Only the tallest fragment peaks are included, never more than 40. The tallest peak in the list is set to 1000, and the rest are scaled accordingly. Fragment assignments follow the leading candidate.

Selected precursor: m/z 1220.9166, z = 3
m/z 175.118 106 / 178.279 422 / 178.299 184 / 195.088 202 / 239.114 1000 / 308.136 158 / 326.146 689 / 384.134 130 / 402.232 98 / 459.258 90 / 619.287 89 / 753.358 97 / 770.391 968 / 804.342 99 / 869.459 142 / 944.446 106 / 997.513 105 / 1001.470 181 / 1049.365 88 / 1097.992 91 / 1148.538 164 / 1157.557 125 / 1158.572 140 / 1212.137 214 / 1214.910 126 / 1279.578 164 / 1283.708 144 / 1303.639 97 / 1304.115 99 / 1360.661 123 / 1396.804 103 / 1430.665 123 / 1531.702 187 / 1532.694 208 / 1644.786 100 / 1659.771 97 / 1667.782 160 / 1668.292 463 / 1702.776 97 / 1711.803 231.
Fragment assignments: {"175.118": "y1 +R", "770.391": "y7", "869.459": "y8 +V", "997.513": "y9 +Q", "1157.557": "y10 +C[Carbamidomethyl]", "1430.665": "y12 +C[Carbamidomethyl]L", "1531.702": "y13 +T", "1644.786": "y14 +I", "1304.115": "y23 2+", "1360.661": "y24 2+ +L", "1668.292": "y30 2+", "1711.803": "y31 2+ +S", "239.114": "b2 +TH", "326.146": "b3 +S", "753.358": "y7-NH3", "1659.771": "y30-NH3 2+", "1702.776": "y31-H2O 2+", "308.136": "b3-H2O", "1214.910": "p-H2O 3+", "1532.694": "y13 13C"}
Peptide call: THSPQTSAMLFTVDN[Deamidated]EAGKITC[Carbamidomethyl]LC[Carbamidomethyl]QVPQNAANR, probability 75%

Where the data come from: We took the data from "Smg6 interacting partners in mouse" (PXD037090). The origin of the sample is Mus musculus. Conditions of this sample: material: chromatoid body from testis; genotype: control (Smg6 floxed, Ngn3-Cre negative); extract: DDX4 immunoprecipitation (chromatoid body isolation). Protease for the digest: trypsin. Instrument: LTQ Orbitrap Elite, HCD.